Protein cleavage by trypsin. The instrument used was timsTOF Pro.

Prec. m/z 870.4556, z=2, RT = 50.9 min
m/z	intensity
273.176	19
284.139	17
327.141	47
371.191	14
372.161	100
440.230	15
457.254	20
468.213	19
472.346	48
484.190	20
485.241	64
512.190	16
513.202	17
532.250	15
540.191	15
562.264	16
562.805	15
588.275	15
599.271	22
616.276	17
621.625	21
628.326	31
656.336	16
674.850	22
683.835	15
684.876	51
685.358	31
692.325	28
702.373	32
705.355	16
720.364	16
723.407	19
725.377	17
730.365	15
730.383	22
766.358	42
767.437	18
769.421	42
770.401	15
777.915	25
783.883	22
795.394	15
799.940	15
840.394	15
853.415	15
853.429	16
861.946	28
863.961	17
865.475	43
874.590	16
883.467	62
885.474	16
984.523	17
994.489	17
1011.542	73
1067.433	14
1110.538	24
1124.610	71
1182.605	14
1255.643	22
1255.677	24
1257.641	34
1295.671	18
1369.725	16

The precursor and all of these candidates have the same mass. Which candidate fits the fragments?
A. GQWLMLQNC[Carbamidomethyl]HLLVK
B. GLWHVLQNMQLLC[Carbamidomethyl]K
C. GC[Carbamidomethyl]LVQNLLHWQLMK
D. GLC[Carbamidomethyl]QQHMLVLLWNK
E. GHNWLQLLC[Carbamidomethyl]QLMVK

Result: A, GQWLMLQNC[Carbamidomethyl]HLLVK.

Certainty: 90%
Annotation: b3 at 372.161, a4 at 457.254, b4-NH3 at 468.213, y4 at 472.346, b4 at 485.241, internal-QNC[Carbamidomethyl]H at 540.191, y9(2+) at 562.805, b5-NH3 at 599.271, b5 at 616.276, y10(2+) at 628.326, y11(2+) at 684.876, y6 at 769.421, y12(2+) at 777.915, b7-NH3 at 840.394, p-NH3(2+) at 861.946, y7 at 883.467, y8-NH3 at 994.489, y8 at 1011.542, y9 at 1124.610, y10 at 1255.677